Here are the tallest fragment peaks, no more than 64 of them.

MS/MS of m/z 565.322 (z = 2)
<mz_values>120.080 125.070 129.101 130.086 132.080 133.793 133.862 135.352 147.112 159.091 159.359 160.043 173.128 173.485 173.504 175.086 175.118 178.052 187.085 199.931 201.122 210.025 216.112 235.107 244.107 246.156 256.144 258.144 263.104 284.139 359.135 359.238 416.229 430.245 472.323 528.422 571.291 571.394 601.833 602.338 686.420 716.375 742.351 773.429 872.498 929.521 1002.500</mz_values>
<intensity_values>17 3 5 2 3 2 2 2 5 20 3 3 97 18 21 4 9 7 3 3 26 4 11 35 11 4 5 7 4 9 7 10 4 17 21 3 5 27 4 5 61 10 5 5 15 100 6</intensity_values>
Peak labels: imm(W) 159.091, a2+ 173.128, y1+ 175.118, b2+ 201.122, GW-CO internal 216.112, GW internal 244.107, y2+ 246.156, b3+ 258.144, GWD internal 359.135, y3+ 359.238, y4+ 472.323, y5+ 571.394, y6+ 686.420, y7+ 872.498, y8+ 929.521
Matches: {"SLGWDVLLAR": "very strong"}
Mods: none; Molecular formula: C52H84N14O14; Calculated monoisotopic mass: 1128.6291 Da; Intensity explained: 66%; Cleavages seen: 8 of 9; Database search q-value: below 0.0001; From protein: Serine/threonine-protein kinase N1 (Pkn1, P70268); Residues: 880-889; Protein's organism: Mus musculus; Neutral mass: 1128.629 Da; Residues the ladder does not order: S1-L2

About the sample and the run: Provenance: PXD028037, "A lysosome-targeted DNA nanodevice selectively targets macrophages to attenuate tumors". The sample is from Mus musculus. The study asks why tumor-associated macrophages cross-present antigens poorly, linking this to hyperactive lysosomal cysteine protease activity, and tests a lysosome-targeted DNA nanodevice (E64-DNA) that inhibits these proteases in mouse tumor models. Proteomics compared whole-cell lysates of M1 and M2 bone marrow-derived macrophages and sorted M1-like and M2-like tumor-associated macrophages. Enzyme used for proteolysis: trypsin. MS/MS on Orbitrap Fusion Lumos, fragmentation by HCD.